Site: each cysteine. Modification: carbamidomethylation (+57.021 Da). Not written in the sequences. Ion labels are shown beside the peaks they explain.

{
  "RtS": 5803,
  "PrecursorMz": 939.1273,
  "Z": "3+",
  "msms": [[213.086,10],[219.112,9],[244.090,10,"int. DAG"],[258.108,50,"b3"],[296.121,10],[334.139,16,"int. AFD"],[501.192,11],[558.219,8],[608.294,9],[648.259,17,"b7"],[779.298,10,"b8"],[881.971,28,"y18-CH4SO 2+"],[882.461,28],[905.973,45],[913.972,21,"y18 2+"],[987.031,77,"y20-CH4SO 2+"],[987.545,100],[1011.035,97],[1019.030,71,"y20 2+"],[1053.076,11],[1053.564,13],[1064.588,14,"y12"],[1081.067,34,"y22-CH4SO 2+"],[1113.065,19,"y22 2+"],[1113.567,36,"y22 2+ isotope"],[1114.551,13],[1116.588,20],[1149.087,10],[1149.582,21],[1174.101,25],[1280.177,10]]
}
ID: DAAFDAGMPIPAQM[Oxidation]YRPGAAGPVATPAR 0.35 / DAAFDAGM[Oxidation]PIPAQMYRPGAAGPVATPAR 0.20
The site of the modification is ambiguous.
Precursor neutral mass: 2814.360 Da

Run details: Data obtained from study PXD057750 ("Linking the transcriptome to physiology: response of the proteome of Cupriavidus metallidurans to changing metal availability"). The material is from Cupriavidus metallidurans CH34. Experimental condition: medium: Tris-buffered mineral salt medium with sodium gluconate. Protease used: trypsin. The measurements used Orbitrap Exploris 480 as the mass spectrometer and HCD for fragmentation.